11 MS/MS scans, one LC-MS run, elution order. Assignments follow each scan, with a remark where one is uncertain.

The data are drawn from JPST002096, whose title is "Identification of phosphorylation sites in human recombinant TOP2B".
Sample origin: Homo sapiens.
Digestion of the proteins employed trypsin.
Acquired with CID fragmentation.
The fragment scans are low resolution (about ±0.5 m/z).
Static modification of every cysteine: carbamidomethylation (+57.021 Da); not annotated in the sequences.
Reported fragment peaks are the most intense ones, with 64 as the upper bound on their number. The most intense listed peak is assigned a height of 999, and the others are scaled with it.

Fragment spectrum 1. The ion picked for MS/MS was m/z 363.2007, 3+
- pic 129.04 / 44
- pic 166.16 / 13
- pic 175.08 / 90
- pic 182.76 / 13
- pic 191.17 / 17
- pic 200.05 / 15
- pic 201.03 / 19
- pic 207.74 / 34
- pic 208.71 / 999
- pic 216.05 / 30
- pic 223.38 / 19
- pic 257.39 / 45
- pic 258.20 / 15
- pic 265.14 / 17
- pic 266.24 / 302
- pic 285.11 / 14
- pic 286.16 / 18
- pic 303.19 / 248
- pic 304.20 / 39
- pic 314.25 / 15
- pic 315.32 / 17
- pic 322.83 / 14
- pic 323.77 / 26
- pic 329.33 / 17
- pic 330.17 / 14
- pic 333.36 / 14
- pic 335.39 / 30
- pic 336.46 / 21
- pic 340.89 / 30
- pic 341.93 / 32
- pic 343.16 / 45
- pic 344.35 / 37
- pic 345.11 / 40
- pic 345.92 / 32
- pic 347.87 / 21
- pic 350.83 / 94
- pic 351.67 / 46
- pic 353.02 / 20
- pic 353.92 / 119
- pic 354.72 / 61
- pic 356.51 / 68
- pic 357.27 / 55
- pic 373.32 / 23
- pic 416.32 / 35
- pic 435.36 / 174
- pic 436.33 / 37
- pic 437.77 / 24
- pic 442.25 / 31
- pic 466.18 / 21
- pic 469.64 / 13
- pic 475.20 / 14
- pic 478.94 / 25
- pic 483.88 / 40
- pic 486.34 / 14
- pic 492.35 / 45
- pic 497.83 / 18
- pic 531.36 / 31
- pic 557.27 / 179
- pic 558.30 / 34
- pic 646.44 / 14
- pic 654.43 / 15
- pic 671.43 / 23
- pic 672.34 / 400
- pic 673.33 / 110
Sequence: GREVN(deam)DLKR
Chance of being right: 0.99
Formula: C44H78N16O16 | Share of listed intensity explained: 62% | Backbone bonds with an ion: 7 of 8 | Source protein: DNA topoisomerase 2-beta (TOP2B, Q02880) | Protein positions: 1170-1178 | Order taken from the database: G1-R2
Matched peaks: 175.08 [y1] | 208.71 [y3^2+] | 266.24 [y4^2+] | 303.19 [y2] | 323.77 [y5^2+] | 343.16 [b3] | 373.32 [y6^2+] | 416.32 [y3] | 437.77 [y7^2+] | 442.25 [b4] | 531.36 [y4] | 557.27 [b5] | 558.30 [b5 isotope] | 672.34 [b6] | 673.33 [b6 isotope]

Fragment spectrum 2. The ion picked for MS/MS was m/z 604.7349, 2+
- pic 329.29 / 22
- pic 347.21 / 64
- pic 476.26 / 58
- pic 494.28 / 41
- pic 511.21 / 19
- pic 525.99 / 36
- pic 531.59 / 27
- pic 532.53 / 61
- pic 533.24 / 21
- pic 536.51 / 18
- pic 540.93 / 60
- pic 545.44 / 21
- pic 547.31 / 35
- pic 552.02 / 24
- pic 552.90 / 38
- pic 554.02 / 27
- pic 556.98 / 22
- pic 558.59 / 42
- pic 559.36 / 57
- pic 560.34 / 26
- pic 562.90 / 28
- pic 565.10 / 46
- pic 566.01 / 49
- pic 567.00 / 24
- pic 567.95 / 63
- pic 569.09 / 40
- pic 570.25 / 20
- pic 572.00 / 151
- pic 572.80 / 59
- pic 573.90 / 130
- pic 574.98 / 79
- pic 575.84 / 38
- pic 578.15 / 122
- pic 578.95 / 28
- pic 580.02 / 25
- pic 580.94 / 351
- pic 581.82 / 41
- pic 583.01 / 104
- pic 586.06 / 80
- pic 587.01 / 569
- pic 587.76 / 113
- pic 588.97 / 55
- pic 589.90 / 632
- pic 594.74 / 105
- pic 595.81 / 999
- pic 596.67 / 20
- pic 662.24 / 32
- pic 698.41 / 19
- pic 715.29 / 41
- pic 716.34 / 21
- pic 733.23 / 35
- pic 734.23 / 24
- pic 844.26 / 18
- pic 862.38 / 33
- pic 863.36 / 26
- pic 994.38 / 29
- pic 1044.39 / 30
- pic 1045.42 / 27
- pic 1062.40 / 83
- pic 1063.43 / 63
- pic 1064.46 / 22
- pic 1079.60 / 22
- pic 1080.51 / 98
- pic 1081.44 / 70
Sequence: KSYDDAESLK + an iron(III) ion in place of three protons (+52.911 Da) (site open)
Chance of being right: 0.90
Source protein: DNA topoisomerase 2-beta (TOP2B, Q02880) | Protein positions: 541-550
Matched peaks: 329.29 [y3-H2O] | 347.21 [y3] | 494.28 [b4] | 547.31 [y5] | 595.81 [parent-H2O^2+] | 662.24 [b5] | 733.23 [b6] | 844.26 [b7-H2O] | 862.38 [b7] | 1044.39 [b9-H2O] | 1062.40 [b9] | 1080.51 [y9] | 1081.44 [y9 isotope]

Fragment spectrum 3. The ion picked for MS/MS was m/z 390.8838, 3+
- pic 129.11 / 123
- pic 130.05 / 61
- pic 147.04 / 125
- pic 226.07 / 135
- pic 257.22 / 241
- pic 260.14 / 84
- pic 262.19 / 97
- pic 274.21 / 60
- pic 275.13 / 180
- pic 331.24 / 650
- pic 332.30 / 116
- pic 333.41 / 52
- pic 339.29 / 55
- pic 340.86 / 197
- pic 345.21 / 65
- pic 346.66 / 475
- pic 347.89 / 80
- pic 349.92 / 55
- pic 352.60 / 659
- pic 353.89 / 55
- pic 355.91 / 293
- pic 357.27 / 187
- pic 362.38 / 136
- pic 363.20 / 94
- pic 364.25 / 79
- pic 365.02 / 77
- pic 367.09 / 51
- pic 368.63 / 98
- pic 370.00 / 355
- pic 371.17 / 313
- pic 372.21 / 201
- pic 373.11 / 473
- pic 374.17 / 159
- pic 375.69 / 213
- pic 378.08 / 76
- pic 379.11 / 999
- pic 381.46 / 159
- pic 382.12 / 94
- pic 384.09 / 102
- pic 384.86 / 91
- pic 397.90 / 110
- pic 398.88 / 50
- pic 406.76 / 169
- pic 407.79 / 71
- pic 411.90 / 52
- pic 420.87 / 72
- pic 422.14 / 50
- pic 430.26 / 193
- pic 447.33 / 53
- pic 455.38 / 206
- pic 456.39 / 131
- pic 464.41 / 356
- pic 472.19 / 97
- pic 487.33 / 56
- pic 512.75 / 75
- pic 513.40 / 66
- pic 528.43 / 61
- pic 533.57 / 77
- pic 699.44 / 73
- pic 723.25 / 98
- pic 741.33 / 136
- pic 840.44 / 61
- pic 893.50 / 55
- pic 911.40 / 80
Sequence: DKLDET(-h2o)GVALK
Chance of being right: 0.50
Could also be: DKLDE(-h2o)TGVALK, 0.30; anything else, 0.20
Positional isomers that this scan does not fully resolve.
Source protein: DNA topoisomerase 2-beta (TOP2B, Q02880) | Protein positions: 298-308
Matched peaks for the leading candidate: 129.11 [y1-H2O] | 147.04 [y1] | 226.07 [b2-H2O] | 260.14 [y2] | 331.24 [y3] | 339.29 [b3-H2O] | 352.60 [y10^3+] | 357.27 [b3] | 362.38 [b7-H2O^2+] | 420.87 [b8^2+] | 430.26 [y4] | 447.33 [b9-H2O^2+] | 464.41 [y9^2+] | 472.19 [b4] | 487.33 [y5] | 512.75 [b10^2+] | 528.43 [y10^2+] | 699.44 [y7] | 741.33 [b7] | 840.44 [b8] | 893.50 [b9-H2O] | 911.40 [b9]

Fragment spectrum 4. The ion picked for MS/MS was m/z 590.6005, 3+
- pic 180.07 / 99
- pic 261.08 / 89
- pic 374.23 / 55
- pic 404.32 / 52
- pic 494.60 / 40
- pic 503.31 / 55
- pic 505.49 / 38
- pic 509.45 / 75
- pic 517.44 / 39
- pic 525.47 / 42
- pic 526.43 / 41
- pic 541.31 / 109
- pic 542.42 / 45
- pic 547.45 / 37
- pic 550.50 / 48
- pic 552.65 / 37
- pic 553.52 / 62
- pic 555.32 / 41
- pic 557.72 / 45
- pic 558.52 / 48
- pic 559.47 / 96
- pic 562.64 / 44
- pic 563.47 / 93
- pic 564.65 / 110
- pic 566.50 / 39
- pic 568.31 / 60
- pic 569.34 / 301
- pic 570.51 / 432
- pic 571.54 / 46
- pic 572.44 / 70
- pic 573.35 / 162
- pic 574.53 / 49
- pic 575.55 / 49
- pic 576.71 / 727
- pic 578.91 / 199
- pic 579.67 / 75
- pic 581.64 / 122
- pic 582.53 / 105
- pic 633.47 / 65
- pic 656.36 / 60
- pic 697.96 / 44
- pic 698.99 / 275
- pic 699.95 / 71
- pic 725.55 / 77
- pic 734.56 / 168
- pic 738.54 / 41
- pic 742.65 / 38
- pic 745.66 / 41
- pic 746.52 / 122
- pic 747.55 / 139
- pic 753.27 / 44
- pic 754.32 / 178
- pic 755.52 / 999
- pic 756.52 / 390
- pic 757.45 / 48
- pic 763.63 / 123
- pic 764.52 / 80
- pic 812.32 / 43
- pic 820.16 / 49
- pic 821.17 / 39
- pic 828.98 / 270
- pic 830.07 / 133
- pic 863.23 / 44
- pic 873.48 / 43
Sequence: IM(ox)IMTDQDQDGSHIK with a sodium ion in place of a proton (+21.982 Da) (unlocalised)
Chance of being right: 0.90
Matched peaks: 261.08 [b2] | 374.23 [b3] | 541.31 [y5] | 542.42 [y5 isotope] | 633.47 [y11^2+] | 656.36 [y6] | 698.99 [y12^2+] | 755.52 [y13^2+] | 812.32 [b14^2+] | 828.98 [y14^2+]

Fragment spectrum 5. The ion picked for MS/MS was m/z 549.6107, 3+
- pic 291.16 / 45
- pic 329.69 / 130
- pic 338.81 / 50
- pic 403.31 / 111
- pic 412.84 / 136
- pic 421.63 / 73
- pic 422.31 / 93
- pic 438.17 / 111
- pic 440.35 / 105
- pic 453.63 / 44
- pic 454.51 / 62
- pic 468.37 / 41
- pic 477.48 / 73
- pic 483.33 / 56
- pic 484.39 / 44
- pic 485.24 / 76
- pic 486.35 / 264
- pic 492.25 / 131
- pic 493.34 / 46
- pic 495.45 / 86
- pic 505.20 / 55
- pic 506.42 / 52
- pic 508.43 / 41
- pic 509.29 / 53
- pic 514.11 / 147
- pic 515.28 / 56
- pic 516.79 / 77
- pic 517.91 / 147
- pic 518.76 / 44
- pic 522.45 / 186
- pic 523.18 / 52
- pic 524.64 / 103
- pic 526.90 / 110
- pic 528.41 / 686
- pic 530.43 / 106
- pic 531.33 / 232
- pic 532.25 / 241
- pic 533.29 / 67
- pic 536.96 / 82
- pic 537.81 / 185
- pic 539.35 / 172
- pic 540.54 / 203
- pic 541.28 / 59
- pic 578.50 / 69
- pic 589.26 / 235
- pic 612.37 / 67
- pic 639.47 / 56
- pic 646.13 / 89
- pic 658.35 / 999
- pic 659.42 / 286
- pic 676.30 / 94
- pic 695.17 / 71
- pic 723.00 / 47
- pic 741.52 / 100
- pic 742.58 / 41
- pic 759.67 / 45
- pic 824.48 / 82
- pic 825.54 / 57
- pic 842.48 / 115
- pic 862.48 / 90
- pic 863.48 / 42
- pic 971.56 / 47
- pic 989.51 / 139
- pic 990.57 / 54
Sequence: KLQLEETM(ox)PS(-h2o)PYGR
Chance of being right: 0.85
Could also be: anything else, 0.15
Formula: C72H115N19O23S | Share of listed intensity explained: 39% | Backbone bonds with an ion: 7 of 13 | Source protein: DNA topoisomerase 2-beta (TOP2B, Q02880) | Protein positions: 1227-1240 | Order taken from the database: K1-Q3, P9-S10, P11-R14
Matched peaks: 329.69 [y6^2+] | 403.31 [y7^2+] | 412.84 [b7-H2O^2+] | 453.63 [y8^2+] | 483.33 [b4] | 486.35 [b8-H2O^2+] | 492.25 [y4] | 493.34 [y4 isotope] | 495.45 [b8^2+] | 578.50 [b10^2+] | 612.37 [b5] | 639.47 [y11^2+] | 658.35 [y6] | 659.42 [y6 isotope] | 741.52 [b6] | 742.58 [b6 isotope] | 824.48 [b7-H2O] | 842.48 [b7] | 989.51 [b8] | 990.57 [b8 isotope]

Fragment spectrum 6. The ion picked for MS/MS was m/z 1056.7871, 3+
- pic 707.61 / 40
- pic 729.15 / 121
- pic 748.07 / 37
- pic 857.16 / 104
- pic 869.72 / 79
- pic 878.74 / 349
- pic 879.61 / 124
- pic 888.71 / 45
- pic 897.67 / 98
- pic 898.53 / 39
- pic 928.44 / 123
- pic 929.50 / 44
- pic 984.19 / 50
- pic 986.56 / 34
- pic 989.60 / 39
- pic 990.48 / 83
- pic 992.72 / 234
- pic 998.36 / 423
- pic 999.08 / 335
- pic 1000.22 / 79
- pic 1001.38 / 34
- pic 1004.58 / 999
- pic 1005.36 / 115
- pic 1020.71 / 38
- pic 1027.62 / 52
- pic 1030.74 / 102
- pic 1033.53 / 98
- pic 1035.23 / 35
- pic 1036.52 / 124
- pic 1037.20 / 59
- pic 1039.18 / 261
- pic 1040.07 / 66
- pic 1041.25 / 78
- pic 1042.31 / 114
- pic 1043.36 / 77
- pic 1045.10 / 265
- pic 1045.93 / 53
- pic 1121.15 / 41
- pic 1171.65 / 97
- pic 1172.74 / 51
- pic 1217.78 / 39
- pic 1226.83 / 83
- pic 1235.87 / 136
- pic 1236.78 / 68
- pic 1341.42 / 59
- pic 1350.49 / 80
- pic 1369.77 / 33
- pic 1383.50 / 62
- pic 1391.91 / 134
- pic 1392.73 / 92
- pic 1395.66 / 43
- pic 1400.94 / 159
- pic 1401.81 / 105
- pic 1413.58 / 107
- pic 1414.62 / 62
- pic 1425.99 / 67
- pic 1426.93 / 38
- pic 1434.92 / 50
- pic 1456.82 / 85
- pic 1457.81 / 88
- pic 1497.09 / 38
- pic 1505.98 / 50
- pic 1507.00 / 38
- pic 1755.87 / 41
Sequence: ASPITNDGEDEFVPSDGLDKDEYTFSPGK with a calcium ion in place of two protons (+37.947 Da); the site is not settled
Chance of being right: 0.40
Could also be: anything else, 0.60
Matched peaks: 729.15 [y13^2+] | 857.16 [b16^2+] | 878.74 [y16^2+] | 928.44 [y8] | 929.50 [y8 isotope] | 990.48 [b19-H2O^2+] | 992.72 [y18-H2O^2+] | 998.36 [y27-H2O^3+] | 999.08 [b19^2+] | 1004.58 [y27^3+] | 1033.53 [y28^3+] | 1121.15 [b21^2+] | 1171.65 [y10] | 1172.74 [y10 isotope] | 1235.87 [y22^2+] | 1350.49 [y24^2+] | 1395.66 [b13-H2O] | 1400.94 [y25^2+] | 1413.58 [b13] | 1414.62 [b13 isotope] | 1456.82 [y13] | 1505.98 [y27^2+] | 1755.87 [y16]

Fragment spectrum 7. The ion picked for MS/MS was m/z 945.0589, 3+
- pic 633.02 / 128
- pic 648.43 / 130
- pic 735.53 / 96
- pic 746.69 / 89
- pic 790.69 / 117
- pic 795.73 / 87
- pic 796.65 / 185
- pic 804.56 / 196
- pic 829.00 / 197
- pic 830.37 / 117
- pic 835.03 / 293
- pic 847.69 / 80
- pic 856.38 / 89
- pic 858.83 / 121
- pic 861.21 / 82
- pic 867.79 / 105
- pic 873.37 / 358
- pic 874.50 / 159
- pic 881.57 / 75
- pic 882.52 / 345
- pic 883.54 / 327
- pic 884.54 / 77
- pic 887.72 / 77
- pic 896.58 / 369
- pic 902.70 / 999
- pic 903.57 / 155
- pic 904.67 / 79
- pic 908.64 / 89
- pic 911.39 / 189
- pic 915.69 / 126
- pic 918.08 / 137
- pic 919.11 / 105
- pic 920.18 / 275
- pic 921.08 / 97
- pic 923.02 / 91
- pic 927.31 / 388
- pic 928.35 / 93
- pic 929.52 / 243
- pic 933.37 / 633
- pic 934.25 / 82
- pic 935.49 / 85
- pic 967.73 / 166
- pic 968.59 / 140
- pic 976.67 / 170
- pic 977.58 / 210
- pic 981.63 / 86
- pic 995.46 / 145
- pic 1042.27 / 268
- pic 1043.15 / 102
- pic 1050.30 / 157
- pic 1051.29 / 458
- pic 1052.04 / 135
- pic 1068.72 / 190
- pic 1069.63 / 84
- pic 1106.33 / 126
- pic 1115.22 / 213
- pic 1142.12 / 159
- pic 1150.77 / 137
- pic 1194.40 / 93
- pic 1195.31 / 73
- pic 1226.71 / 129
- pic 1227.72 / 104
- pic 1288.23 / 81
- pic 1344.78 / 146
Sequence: SEDDSAKFDSNEEDSASVFSPSFGLK and a calcium ion in place of two protons (+37.947 Da), position not fixed by the fragments
Chance of being right: 0.90
Source protein: DNA topoisomerase 2-beta (TOP2B, Q02880) | Protein positions: 1457-1482
Matched peaks: 648.43 [y6] | 735.53 [y7] | 746.69 [b13^2+] | 804.56 [b14^2+] | 847.69 [b15^2+] | 873.37 [y24^3+] | 882.52 [y8] | 920.18 [y17^2+] | 927.31 [b17^2+] | 976.67 [b18^2+] | 977.58 [y18^2+] | 981.63 [y9] | 995.46 [b9] | 1051.29 [y19^2+] | 1068.72 [y10] | 1069.63 [y10 isotope] | 1115.22 [y20^2+] | 1150.77 [y21^2+] | 1226.71 [y12] | 1227.72 [y12 isotope]

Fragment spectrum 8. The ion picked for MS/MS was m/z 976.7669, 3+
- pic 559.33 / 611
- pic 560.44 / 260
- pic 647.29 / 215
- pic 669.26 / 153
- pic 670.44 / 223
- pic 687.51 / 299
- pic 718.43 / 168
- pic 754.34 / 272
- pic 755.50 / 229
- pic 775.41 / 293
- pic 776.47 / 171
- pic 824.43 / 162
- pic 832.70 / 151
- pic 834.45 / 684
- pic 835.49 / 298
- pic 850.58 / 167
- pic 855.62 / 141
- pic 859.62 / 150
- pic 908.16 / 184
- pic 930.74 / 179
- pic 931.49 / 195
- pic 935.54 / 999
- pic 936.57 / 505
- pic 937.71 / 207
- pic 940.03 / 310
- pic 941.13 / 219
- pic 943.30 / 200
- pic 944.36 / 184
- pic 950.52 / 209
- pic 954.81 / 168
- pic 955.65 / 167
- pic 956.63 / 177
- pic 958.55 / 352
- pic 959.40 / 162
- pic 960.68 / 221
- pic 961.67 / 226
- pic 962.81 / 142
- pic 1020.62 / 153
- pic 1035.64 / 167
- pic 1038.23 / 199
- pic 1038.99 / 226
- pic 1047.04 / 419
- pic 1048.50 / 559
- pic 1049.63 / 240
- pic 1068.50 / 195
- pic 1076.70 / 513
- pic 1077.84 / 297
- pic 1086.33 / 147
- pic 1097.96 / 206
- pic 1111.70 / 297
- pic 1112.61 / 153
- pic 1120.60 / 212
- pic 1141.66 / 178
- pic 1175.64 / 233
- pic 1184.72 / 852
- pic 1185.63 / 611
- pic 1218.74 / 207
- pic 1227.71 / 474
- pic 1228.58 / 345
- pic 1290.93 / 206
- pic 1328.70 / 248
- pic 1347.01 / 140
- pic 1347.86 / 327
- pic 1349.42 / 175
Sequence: AGEM(ox)ELKPFNGEDYTCITFQPDLSK and a sodium ion in place of a proton (+21.982 Da), position not fixed by the fragments
Chance of being right: 0.40
Could also be: anything else, 0.60
Matched peaks: 559.33 [y5] | 560.44 [y5 isotope] | 647.29 [b6] | 687.51 [y6] | 775.41 [b7] | 776.47 [b7 isotope] | 834.45 [y7] | 835.49 [y7 isotope] | 935.54 [y8] | 936.57 [y8 isotope] | 1038.99 [b18-H2O^2+] | 1048.50 [y9] | 1049.63 [y9 isotope] | 1141.66 [y19^2+]

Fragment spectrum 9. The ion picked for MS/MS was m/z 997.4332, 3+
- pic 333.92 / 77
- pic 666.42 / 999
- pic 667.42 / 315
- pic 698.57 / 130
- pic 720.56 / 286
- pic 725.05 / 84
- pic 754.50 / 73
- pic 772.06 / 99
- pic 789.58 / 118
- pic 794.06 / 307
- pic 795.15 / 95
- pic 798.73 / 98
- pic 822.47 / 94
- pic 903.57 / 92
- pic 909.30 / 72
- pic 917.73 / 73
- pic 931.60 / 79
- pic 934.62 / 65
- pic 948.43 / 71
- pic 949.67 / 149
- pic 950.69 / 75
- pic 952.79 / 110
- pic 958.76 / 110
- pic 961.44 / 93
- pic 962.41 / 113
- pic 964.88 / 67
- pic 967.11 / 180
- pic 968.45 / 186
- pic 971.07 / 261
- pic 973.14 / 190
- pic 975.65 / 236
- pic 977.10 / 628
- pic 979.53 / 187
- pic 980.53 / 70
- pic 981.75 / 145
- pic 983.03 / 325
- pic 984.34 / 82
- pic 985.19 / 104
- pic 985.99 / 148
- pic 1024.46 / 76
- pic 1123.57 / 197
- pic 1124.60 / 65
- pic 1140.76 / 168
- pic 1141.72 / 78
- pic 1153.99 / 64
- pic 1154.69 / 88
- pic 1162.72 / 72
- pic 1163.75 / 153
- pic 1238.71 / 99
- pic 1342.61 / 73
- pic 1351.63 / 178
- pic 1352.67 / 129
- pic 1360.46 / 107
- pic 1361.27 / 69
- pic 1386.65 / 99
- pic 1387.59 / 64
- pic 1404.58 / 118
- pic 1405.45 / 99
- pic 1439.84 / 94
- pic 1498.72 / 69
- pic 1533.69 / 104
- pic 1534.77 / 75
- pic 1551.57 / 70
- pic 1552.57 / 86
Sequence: not identified

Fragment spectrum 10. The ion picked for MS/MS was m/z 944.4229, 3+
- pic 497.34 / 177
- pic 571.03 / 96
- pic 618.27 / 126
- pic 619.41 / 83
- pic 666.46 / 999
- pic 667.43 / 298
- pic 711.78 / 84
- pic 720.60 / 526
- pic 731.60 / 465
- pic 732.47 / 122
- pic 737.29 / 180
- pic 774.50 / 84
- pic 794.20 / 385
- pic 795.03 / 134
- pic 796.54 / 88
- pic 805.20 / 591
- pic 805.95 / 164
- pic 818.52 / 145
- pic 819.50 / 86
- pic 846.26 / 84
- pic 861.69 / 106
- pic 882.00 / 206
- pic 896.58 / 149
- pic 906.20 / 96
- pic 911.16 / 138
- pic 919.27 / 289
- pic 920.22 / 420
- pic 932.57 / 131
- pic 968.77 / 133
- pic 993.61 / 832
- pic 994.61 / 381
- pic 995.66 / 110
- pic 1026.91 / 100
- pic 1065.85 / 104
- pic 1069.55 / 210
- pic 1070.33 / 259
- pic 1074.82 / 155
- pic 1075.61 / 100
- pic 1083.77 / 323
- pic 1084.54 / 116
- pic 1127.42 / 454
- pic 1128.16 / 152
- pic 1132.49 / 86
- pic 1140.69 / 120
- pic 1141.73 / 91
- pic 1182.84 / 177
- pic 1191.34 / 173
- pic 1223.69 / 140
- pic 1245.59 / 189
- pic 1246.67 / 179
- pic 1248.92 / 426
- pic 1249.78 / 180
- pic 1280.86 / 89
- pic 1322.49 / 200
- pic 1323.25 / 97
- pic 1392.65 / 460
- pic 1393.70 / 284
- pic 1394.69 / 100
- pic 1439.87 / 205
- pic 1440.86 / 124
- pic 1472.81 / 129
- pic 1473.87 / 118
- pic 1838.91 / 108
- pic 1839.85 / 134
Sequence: TSFDQDSDVDIFPSDFPTEPPSLPR, carrying a sodium ion in place of a proton (+21.982 Da) at an undetermined site
Chance of being right: 0.90
Source protein: DNA topoisomerase 2-beta (TOP2B, Q02880) | Protein positions: 1575-1599
Matched peaks: 497.34 [y9^2+] | 571.03 [y10^2+] | 666.46 [y6] | 667.43 [y6 isotope] | 720.60 [y13^2+] | 794.20 [y14^2+] | 896.58 [y8] | 911.16 [b16-H2O^2+] | 919.27 [y16^2+] | 920.22 [b16^2+] | 968.77 [y17^2+ or b17^2+] | 993.61 [y9] | 994.61 [y9 isotope] | 1069.55 [y19^2+] | 1083.77 [b19^2+] | 1127.42 [y20^2+] | 1132.49 [b10] | 1140.69 [y10] | 1141.73 [y10 isotope] | 1191.34 [y21^2+] | 1245.59 [b11] | 1246.67 [b11 isotope] | 1248.92 [y22^2+] | 1280.86 [b23^2+] | 1322.49 [y23^2+] | 1392.65 [b12] | 1393.70 [b12 isotope] | 1439.87 [y13] | 1440.86 [y13 isotope] | 1838.91 [b16] | 1839.85 [b16 isotope]

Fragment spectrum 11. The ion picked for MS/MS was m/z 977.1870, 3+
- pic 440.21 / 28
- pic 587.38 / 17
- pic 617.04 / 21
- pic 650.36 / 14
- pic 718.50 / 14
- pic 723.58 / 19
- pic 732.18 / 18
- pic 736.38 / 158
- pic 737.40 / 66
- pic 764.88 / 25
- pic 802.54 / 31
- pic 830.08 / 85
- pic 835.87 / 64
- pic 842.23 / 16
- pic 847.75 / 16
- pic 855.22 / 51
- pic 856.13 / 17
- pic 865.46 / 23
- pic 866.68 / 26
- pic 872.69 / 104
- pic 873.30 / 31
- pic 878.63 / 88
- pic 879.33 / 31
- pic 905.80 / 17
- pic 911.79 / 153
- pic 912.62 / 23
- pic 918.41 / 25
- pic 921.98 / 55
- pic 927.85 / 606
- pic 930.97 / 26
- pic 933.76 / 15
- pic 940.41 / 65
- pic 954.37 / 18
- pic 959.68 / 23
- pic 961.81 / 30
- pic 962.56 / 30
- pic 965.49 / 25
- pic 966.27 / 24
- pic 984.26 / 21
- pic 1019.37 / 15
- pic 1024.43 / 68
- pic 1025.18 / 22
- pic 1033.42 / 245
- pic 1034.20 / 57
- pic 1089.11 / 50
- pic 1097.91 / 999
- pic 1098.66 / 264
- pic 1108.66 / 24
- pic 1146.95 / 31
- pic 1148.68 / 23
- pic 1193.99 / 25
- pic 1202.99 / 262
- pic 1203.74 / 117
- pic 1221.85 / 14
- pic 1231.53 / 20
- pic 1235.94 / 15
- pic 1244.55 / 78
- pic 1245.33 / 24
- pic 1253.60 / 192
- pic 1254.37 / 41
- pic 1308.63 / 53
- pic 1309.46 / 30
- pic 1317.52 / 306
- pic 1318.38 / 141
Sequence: KTQLEHILLRPDTYIGSVEPLTQFM
Chance of being right: 0.99
Formula: C133H213N33O39S | Share of listed intensity explained: 62% | Backbone bonds with an ion: 8 of 24 | Source protein: DNA topoisomerase 2-beta (TOP2B, Q02880) | Protein positions: 58-82 | Order taken from the database: K1-R10, P11-Y14, G16-V18, P20-L21, F24-M25
Matched peaks: 617.04 [b10^2+] | 736.38 [y6] | 855.22 [b14^2+] | 865.46 [y7] | 872.69 [b23-H2O^3+] | 878.63 [b23^3+] | 911.79 [b15^2+] | 927.85 [y16^2+ or b24^3+] | 1033.42 [b18^2+ or y9-H2O] | 1097.91 [b19^2+] | 1108.66 [y10] | 1202.99 [b21^2+] | 1253.60 [b22^2+] | 1317.52 [b23^2+]